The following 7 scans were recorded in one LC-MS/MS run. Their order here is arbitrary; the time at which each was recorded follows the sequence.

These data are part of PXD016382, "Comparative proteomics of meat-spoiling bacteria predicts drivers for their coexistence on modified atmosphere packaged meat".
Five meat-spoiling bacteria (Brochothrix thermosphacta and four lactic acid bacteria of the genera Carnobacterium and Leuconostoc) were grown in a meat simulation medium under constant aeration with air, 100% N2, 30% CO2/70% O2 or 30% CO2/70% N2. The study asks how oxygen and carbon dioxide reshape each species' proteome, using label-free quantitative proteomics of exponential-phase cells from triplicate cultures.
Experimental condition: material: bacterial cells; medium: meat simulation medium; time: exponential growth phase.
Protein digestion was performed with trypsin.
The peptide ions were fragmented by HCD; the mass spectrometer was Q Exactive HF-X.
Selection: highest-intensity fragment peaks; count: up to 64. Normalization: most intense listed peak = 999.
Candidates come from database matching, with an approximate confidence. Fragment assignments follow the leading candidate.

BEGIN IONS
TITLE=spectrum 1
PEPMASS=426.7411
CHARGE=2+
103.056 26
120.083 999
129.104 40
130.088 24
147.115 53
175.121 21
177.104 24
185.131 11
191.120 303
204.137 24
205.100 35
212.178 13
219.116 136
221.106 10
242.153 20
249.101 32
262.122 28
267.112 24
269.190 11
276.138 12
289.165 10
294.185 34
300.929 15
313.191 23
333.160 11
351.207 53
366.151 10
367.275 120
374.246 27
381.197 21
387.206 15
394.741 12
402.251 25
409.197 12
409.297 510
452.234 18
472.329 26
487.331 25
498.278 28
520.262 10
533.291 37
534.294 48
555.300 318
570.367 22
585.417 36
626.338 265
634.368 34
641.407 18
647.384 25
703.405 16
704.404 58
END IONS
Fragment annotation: 120.083: F immonium, 191.120: a2, 219.116: b2, 147.115: y1, 129.104: y1-18, 634.368: y6, 374.246: y4, 487.331: y5, 130.088: y1-17, 204.137: y2, 570.367: y6-64, 641.407: y7-64, 394.741: p-64^2, 366.151: b3
Sequence: FAM(ox)IGLGK
Confidence in the match: very high, 99%
Elution time: 48.4 minutes

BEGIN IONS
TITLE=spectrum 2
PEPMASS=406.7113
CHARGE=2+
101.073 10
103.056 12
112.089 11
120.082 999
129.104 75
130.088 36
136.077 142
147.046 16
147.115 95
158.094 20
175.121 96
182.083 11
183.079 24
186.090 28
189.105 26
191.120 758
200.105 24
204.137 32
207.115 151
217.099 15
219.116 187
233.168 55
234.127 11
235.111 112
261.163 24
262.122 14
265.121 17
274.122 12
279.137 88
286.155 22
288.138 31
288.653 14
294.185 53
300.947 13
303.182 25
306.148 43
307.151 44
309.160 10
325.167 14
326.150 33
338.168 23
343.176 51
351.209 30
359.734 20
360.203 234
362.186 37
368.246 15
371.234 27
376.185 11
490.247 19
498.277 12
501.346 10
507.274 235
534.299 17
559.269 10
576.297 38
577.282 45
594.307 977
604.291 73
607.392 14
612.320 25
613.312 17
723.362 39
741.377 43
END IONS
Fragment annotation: 120.082: F immonium, 594.307: y5, 191.120: a2, 507.274: y4, 360.203: y3, 219.116: b2, 207.115: internal-FS-28, 235.111: internal-FS, 175.121: y1, 343.176: y3-17, 577.282: y5-17, 741.377: y6, 306.148: b3, 723.362: y6-18, 576.297: y5-18, 362.186: y6-18^2, 288.138: b3-18, 186.090: internal-GQ, 303.182: y2, 286.155: y2-17, 158.094: y1-17, 490.247: y4-17, 217.099: internal-FS-18, 288.653: y5-18^2, 112.089: R-17 immonium, 101.073: Q immonium
Sequence: AFSFGQR
Confidence in the match: very high, 99%
Elution time: 38.5 minutes

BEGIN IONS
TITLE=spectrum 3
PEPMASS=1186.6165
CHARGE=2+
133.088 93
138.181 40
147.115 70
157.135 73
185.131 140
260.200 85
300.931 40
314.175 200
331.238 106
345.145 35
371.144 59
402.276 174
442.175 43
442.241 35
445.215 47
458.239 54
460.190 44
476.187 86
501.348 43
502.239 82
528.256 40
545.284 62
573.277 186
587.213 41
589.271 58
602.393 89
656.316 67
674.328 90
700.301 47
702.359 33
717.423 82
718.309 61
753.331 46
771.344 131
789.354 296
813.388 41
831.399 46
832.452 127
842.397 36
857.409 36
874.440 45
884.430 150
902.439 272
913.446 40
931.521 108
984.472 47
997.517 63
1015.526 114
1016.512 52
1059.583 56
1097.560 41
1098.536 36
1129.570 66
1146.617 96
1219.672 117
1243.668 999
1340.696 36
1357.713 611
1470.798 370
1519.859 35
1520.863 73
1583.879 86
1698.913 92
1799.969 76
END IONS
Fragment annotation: 1243.668: y12, 1357.713: y13, 1470.798: y14, 789.354: b8, 902.439: b9, 314.175: b3, 573.277: b6, 402.276: y4, 884.430: b9-18, 185.131: b2, 771.344: b8-18, 832.452: y8, 1015.526: b10, 931.521: y9, 331.238: y3, 1146.617: y11, 1698.913: y16, 674.328: b7, 602.393: y6, 1583.879: y15, 260.200: y2, 717.423: y7, 502.239: b5, 1799.969: y17, 157.135: a2, 147.115: y1, 656.316: b7-18, 1129.570: b11, 997.517: b10-18, 545.284: a6, 1059.583: y10, 445.215: b4, 874.440: a9, 501.348: y5, 1340.696: y13-17, 345.145: internal-GATD
Sequence: ALEMGATDIINPSQVDDTVAAIK
Confidence in the match: very high, 99%
Elution time: 58.0 minutes

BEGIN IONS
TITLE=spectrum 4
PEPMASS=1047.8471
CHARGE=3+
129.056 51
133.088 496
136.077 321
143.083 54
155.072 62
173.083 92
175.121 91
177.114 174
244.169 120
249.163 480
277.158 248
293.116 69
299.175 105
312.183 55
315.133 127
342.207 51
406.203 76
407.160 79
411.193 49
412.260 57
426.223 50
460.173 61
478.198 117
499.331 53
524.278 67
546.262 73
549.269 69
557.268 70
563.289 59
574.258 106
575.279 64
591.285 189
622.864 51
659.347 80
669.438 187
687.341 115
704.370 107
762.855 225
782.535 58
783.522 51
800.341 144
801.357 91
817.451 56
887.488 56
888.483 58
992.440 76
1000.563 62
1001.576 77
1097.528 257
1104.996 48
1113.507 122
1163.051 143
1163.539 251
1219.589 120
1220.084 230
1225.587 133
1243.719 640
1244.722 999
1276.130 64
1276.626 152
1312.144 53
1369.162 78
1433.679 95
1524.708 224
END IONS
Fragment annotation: 249.163: a2, 136.077: Y immonium, 1097.528: y9, 277.158: b2, 1220.084: y21^2 M+1, 762.855: y13^2, 1524.708: y13, 591.285: b5, 1276.626: y22^2 M+1, 1225.587: y10, 315.133: internal-ENA, 1113.507: y19^2, 1219.589: y21^2, 478.198: internal-YENA, 687.341: b6-17, 704.370: b6, 574.258: b5-17, 299.175: internal-NAL, 175.121: y1, 407.160: internal-YEN, 992.440: y17^2, 406.203: b3, 557.268: y4, 549.269: y9^2, 1276.130: y22^2, 460.173: internal-TEND, 563.289: a5, 412.260: internal-NALL, 817.451: b7, 312.183: y2, 342.207: internal-LVE, 426.223: y3, 1104.996: y19-17^2
Sequence: IYENALLVEITENDPSDQPTVNEMNHR
Confidence in the match: very high, 99%
Elution time: 56.2 minutes

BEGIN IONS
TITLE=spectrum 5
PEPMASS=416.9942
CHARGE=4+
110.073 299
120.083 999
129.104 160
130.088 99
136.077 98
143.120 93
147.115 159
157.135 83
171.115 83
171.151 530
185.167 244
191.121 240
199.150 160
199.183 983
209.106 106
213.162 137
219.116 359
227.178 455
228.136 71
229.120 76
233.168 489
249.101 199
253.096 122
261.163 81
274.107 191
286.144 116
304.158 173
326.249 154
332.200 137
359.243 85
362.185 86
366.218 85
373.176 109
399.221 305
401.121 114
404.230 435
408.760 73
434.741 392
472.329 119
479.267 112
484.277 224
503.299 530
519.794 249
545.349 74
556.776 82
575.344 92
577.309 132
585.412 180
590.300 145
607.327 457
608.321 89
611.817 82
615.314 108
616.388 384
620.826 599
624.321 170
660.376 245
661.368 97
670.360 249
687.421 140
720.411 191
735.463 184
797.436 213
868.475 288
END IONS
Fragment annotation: 199.183: a2, 620.826: y11^2, 503.299: b10^2, 227.178: b2, 434.741: y7^2, 399.221: y6^2, 110.073: H immonium, 868.475: y7, 670.360: y12^2, 519.794: y9^2, 660.376: y5, 185.167: internal-IV-28, 484.277: y8^2, 797.436: y6, 274.107: internal-SDA, 129.104: y1-18, 147.115: y1, 326.249: b3, 213.162: internal-IV, 577.309: y10^2, 253.096: internal-HD, 286.144: internal-DAV, 373.176: internal-VSDA, 209.106: internal-AH, 130.088: y1-17, 143.120: internal-AV-28, 171.115: internal-AV, 611.817: y11-18^2, 545.349: y4
Sequence: IIVVSDAVAHDELRK
Confidence in the match: very high, 99%
Elution time: 40.6 minutes

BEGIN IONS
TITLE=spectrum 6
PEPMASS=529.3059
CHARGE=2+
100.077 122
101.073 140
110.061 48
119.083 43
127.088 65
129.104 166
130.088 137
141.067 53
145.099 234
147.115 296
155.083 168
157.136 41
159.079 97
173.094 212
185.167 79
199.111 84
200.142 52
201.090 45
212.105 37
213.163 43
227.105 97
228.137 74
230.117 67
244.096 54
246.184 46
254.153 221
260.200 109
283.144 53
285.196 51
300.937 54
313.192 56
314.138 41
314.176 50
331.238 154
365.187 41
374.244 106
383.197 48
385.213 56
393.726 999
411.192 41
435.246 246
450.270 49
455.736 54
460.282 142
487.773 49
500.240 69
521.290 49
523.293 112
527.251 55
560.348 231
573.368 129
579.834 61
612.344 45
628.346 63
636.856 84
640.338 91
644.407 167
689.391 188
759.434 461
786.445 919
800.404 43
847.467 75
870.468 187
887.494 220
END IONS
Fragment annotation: 393.726: y7^2, 786.445: y7, 147.115: y1, 560.348: y5, 254.153: b3-18, 689.391: y6, 129.104: y1-18, 130.088: y1-17, 260.200: y2, 374.244: y3, 227.105: internal-PE, 159.079: b2, 640.338: internal-PESVNL, 199.111: internal-PE-28, 228.137: internal-NL, 385.213: y7-17^2, 527.251: internal-PESVN, 141.067: b2-18, 200.142: internal-NL-28, 450.270: y8^2, 314.138: internal-PES
Sequence: ASLPESVNLK
Confidence in the match: very high, 99%
Probably co-isolated: ATQDALEALK, 2+, precursor 530.29. Ions: 173.094: b2, 331.238: y3, 460.282: y4, 573.368: y5, 644.407: y6, 759.434: y7, 887.494: y8
Elution time: 41.3 minutes

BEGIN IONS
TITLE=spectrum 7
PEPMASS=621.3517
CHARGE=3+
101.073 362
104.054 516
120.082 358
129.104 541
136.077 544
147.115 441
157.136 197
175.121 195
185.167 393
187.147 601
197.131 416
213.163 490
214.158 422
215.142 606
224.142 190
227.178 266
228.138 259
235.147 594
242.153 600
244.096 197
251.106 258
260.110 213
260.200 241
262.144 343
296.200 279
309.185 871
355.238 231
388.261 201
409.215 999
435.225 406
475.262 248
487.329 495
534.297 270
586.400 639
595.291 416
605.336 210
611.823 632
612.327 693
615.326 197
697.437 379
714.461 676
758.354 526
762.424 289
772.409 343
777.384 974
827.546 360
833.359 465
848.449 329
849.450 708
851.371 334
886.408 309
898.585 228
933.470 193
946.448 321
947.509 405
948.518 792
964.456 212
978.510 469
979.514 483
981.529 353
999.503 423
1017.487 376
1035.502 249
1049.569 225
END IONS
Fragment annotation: 714.461: y6, 586.400: y5, 129.104: y1-18, 487.329: y4, 833.359: b7-18, 147.115: y1, 697.437: y6-17, 1017.487: b9-18, 101.073: Q immonium, 827.546: y7, 851.371: b7, 946.448: b8-18, 1035.502: b9, 260.200: y2, 898.585: y8, 964.456: b8, 388.261: y3
Sequence: EQQQHAEIALQVVQIK
Confidence in the match: very high, 99%
Elution time: 47.6 minutes